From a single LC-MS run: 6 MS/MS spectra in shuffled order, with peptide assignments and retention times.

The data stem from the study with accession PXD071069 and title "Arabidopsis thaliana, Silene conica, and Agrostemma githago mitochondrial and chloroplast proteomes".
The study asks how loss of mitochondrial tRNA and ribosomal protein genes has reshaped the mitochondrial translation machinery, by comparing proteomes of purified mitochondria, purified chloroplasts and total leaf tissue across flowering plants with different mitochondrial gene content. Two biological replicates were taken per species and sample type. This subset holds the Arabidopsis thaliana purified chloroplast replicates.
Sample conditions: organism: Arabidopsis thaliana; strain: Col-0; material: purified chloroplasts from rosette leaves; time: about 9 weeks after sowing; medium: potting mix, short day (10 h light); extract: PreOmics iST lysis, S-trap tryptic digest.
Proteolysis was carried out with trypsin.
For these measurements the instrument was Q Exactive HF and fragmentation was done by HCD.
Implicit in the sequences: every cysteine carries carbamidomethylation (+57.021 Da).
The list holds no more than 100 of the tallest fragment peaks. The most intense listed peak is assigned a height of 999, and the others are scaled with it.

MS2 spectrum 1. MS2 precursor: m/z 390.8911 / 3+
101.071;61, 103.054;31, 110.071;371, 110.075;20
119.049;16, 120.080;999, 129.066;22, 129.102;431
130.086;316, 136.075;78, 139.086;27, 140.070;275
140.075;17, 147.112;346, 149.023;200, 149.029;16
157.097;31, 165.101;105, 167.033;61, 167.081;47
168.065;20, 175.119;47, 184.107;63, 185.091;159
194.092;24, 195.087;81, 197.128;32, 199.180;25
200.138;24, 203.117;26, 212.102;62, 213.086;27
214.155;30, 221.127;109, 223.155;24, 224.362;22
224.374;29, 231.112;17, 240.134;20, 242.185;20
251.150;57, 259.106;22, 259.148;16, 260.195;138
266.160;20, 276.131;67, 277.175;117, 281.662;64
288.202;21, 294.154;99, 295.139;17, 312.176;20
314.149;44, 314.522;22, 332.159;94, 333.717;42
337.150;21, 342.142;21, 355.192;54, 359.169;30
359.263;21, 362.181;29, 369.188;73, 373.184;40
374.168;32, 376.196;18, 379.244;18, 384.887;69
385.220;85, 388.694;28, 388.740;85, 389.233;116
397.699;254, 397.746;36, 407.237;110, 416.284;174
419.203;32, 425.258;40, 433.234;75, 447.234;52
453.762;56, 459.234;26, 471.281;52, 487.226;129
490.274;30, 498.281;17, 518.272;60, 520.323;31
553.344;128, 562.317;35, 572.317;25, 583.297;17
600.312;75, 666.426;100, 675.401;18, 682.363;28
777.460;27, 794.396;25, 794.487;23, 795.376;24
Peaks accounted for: y1 (147.112) | y2 (260.195) | y3 (359.263) | y4 (416.284) | y5 (553.344) | y5++ (277.175) | y6 (666.426) | y6++ (333.717) | y7 (794.487) | y7++ (397.746) | y8++ (471.281) | y8+++ (314.522) | y1-H2O (129.102) | y1-NH3 (130.086) | y2-H2O (242.185) | y7-NH3 (777.460) | y7-NH3++ (389.233) | b2-H2O (212.102) | b2-NH3 (213.086) | b3-H2O (359.169) | b4-H2O (487.226) | b5-H2O (600.312) | b6-H2O++ (369.188) | b7-H2O (794.396) | b7-NH3 (795.376) | b7-H2O++ (397.699) | b8-H2O++ (447.234) | a1 (101.071) | precursor-H2O+++ (384.887) | int(GV) (157.097) | int(HG) (195.087) | int(LH-CO) (223.155) | int(LH) (251.150) | int(FQ) (276.131) | int(HGV) (294.154) | int(LHGV) (407.237) | imm H (110.071) | imm F (120.080) | precursor-H2O+++ isotope (385.220)
Plausible peptides:
1. QTFQLHGVLK (confidence 99%)
tR = 69.3 min

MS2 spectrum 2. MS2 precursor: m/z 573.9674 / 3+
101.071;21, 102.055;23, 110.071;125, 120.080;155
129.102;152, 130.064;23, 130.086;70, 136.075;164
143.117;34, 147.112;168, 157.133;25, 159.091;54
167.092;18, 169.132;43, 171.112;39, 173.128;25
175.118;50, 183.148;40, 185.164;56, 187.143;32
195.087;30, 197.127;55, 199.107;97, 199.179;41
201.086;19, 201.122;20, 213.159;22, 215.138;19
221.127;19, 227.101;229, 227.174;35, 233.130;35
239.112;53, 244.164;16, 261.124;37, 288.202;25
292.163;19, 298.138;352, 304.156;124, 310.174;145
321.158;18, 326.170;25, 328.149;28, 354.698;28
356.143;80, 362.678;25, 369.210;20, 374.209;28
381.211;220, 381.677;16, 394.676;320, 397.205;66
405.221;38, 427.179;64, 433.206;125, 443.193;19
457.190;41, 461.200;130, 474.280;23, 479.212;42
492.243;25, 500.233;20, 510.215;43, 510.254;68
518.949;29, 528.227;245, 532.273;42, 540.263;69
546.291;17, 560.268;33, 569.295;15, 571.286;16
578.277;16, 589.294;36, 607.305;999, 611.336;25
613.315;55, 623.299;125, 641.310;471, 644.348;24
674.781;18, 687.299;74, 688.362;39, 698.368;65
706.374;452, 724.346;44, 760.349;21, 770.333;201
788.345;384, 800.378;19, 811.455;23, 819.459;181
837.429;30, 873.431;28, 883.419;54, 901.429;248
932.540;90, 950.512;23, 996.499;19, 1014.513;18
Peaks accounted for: y1 (147.112) | y2 (310.174) | y3 (381.211) | y4 (510.254) | y5 (607.305) | y5++ (304.156) | y6 (706.374) | y7 (819.459) | y8 (932.540) | b2 (199.107) | b3 (328.149) | b4 (457.190) | b5 (528.227) | b6 (641.310) | b7 (788.345) | b8 (901.429) | b9 (1014.513) | y1-H2O (129.102) | y1-NH3 (130.086) | y2-H2O (292.163) | y4-H2O (492.243) | y5-H2O (589.294) | y6-H2O (688.362) | b5-H2O (510.215) | b6-H2O (623.299) | b7-CH4SO (724.346) | b7-H2O (770.333) | b8-CH4SO (837.429) | b8-H2O (883.419) | b9-CH4SO (950.512) | b9-H2O (996.499) | a2 (171.112) | a5 (500.233) | a6 (613.315) | a7 (760.349) | a8 (873.431) | int(VP-CO) (169.132) | int(LV-CO) (185.164) | int(VP) (197.127) | int(IL-CO) (199.179) | int(EA) (201.086) | int(LV) (213.159) | int(PE) (227.101) | int(IL) (227.174) | int(LM(ox)-CO) (233.130) | int(LM(ox)) (261.124) | int(PEA) (298.138) | int(VPE) (326.170) | int(PEE) (356.143) | int(LM(ox)I) (374.209) | int(VPEA) (397.205) | int(PEEA) (427.179) | int(EALM(ox)) (461.200) | int(PEEAL) (540.263) | int(PEEALM(ox)) (687.299) | imm E (102.055) | imm Y (136.075)
Plausible peptides:
1. TPEEALM(ox)ILVPEAYK (confidence 99%)
tR = 118.6 min

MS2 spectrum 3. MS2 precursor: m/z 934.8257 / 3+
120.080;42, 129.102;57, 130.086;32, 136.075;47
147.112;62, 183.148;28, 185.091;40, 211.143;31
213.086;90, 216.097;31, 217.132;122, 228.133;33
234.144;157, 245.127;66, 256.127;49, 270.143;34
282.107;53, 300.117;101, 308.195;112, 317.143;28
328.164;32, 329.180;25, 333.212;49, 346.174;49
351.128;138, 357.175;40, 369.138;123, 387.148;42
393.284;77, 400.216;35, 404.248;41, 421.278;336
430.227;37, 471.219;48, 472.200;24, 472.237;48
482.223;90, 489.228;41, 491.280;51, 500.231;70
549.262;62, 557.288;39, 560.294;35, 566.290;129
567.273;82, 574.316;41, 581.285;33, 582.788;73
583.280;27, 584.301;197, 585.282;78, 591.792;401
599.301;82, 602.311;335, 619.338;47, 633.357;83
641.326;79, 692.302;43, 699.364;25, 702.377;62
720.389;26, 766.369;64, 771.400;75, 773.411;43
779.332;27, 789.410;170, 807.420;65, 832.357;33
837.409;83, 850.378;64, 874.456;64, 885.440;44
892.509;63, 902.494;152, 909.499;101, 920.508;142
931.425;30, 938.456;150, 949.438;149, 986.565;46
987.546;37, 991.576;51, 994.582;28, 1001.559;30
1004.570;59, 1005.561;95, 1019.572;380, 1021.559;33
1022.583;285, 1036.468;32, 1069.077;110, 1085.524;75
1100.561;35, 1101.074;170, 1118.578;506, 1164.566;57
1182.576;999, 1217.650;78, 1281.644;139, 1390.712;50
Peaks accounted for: y1 (147.112) | y2 (234.144) | y3 (333.212) | y4 (404.248) | y5 (491.280) | y6 (619.338) | y7 (766.369) | y8 (837.409) | y9 (938.456) | y10 (1085.524) | y11 (1182.576) | y11++ (591.792) | y12 (1281.644) | y12++ (641.326) | y21++ (1101.074) | b5 (489.228) | b6 (602.311) | b7 (699.364) | b9 (909.499) | b10 (1022.583) | y1-H2O (129.102) | y1-NH3 (130.086) | y7-CH4SO (702.377) | y8-CH4SO (773.411) | y9-CH4SO (874.456) | y11-CH4SO (1118.578) | y11-H2O (1164.566) | y11-H2O++ (582.788) | y11-NH3++ (583.280) | y12-CH4SO (1217.650) | y21-CH4SO++ (1069.077) | b3-H2O (256.127) | b4-H2O (357.175) | b5-H2O (471.219) | b5-NH3 (472.200) | b6-H2O (584.301) | b6-NH3 (585.282) | b10-H2O (1004.570) | b10-NH3 (1005.561) | b14-H2O (1390.712) | a6 (574.316) | a10 (994.582) | int(LP-CO) (183.148) | int(PD-CO) (185.091) | int(LP) (211.143) | int(PD) (213.086) | int(TN) (216.097) | int(PF-CO) (217.132) | int(NL) (228.133) | int(PF) (245.127) | int(PDS-H2O) (282.107) | int(PDS) (300.117) | int(LPP) (308.195) | int(TTN) (317.143) | int(PFT-H2O) (328.164) | int(TNL) (329.180) | int(PFT) (346.174) | int(PDSS) (387.148) | int(LPPL) (421.278) | int(TTNL) (430.227) | int(PDSSI) (500.231) | int(PDSSIV) (599.301) | int(PPLLPD) (633.357) | int(PFTAM(ox)Q) (692.302) | imm F (120.080)
Plausible peptides:
1. ATTTNLPPLLPDSSIVPFTAM(ox)QSAVSK (confidence 99%)
tR = 122.0 min

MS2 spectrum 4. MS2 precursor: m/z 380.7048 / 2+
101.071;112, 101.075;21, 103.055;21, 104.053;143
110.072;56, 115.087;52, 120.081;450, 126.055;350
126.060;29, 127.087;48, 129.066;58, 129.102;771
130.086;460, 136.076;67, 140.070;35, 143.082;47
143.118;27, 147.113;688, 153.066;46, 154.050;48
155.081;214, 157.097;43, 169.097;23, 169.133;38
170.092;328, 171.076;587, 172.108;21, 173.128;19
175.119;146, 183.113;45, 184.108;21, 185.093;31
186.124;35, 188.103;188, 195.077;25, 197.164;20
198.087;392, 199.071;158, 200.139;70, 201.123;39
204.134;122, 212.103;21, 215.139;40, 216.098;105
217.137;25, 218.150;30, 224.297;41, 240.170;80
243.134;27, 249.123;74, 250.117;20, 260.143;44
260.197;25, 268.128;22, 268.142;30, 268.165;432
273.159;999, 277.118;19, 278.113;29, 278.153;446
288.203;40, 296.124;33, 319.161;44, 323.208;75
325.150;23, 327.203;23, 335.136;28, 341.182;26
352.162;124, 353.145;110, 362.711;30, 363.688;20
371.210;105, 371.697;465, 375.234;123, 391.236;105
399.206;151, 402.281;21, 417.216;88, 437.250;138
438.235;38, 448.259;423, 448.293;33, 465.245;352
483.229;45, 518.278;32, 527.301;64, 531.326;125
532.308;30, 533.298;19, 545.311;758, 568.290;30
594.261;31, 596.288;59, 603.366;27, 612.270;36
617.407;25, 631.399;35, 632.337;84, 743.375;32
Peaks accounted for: y1 (147.113) | y2 (278.153) | y3 (391.236) | y4 (448.259) | y5 (545.311) | y5++ (273.159) | y6 (632.337) | b2 (216.098) | y1-H2O (129.102) | y1-NH3 (130.086) | y2-H2O (260.143) | b2-H2O (198.087) | b2-NH3 (199.071) | b3-NH3 (296.124) | b4-H2O (352.162) | b4-NH3 (353.145) | b5-H2O (465.245) | b6-H2O (596.288) | a1 (101.071) | a2 (188.103) | precursor-H2O++ (371.697) | int(PG-CO) (127.087) | int(PG) (155.081) | int(SP-CO) (157.097) | int(SP) (185.093) | int(PGL) (268.165) | int(PGLM) (399.206) | imm M (104.053)
Plausible peptides:
1. QSPGLMK (confidence 99%)
tR = 16.6 min

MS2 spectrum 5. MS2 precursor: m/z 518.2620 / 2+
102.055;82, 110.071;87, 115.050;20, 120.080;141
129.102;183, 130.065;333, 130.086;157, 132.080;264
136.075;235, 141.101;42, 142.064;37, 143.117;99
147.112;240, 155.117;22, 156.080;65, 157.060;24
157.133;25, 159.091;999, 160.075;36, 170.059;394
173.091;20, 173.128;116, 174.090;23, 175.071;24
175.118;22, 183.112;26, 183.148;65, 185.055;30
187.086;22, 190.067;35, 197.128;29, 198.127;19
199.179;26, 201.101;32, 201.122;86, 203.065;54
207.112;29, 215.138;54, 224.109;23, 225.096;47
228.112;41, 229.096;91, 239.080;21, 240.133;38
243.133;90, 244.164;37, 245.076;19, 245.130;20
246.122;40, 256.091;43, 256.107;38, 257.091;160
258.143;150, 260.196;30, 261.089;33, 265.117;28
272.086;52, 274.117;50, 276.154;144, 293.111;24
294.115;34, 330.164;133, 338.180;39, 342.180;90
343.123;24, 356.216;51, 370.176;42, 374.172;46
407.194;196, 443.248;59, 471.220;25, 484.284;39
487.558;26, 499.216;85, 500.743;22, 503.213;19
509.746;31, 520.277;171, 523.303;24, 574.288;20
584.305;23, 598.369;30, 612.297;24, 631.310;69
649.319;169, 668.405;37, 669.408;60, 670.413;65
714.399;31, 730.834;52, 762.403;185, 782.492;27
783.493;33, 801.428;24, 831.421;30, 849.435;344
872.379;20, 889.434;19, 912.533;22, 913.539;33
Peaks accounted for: y1 (147.112) | y2 (276.154) | y3 (407.194) | y4 (520.277) | y5 (649.319) | y6 (762.403) | y7 (849.435) | b2 (274.117) | y1-H2O (129.102) | y1-NH3 (130.086) | y2-H2O (258.143) | y5-H2O (631.310) | y7-H2O (831.421) | b2-H2O (256.107) | a2 (246.122) | precursor-NH3++ (509.746) | int(SLE) (330.164) | int(LEL) (356.216) | int(ELM) (374.172) | int(SLEL) (443.248) | int(ELME) (503.213) | imm E (102.055) | imm W (159.091)
Plausible peptides:
1. WSLELMEK (confidence 99%)
tR = 103.5 min

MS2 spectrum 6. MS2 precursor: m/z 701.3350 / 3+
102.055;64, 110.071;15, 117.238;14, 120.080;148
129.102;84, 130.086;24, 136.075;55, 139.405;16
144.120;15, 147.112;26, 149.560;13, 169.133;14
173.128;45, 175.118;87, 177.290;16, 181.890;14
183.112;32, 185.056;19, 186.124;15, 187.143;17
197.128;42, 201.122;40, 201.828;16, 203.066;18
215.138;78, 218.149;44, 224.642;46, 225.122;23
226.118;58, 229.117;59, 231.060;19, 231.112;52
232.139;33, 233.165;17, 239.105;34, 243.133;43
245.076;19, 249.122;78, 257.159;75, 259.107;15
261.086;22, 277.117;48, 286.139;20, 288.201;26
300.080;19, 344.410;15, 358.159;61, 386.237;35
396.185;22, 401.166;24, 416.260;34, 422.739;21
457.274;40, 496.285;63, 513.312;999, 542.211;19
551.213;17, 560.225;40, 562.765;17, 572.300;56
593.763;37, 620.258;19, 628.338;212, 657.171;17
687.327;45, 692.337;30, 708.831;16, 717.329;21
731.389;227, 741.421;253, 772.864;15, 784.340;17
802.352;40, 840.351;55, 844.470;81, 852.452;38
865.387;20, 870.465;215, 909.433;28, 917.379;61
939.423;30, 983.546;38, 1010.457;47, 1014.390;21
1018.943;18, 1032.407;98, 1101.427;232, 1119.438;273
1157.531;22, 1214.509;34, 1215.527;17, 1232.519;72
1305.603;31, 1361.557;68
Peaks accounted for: y1 (175.118) | y2 (288.201) | y3 (416.260) | y4 (513.312) | y4++ (257.159) | y5 (628.338) | y6 (741.421) | y7 (870.465) | y8 (983.546) | b2 (186.124) | b4 (386.237) | b5 (457.274) | b6 (572.300) | b7 (687.327) | b8 (802.352) | b9 (917.379) | b10 (1032.407) | b11 (1119.438) | b11++ (560.225) | b12 (1232.519) | b13 (1361.557) | y4-NH3 (496.285) | y7-H2O (852.452) | b8-H2O (784.340) | b10-H2O (1014.390) | b11-H2O (1101.427) | b11-H2O++ (551.213) | b12-H2O (1214.509) | int(SL-CO) (173.128) | int(SL-H2O) (183.112) | int(DS-H2O) (185.056) | int(SL) (201.122) | int(DS) (203.066) | int(LE-CO) (215.138) | int(LE-H2O) (225.122) | int(PQ) (226.118) | int(ID) (229.117) | int(DD) (231.060) | int(LE) (243.133) | int(EID) (358.159) | imm E (102.055)
Plausible peptides:
1. KGSLADDDDDSLEIDPQLR (confidence 99%)
tR = 83.8 min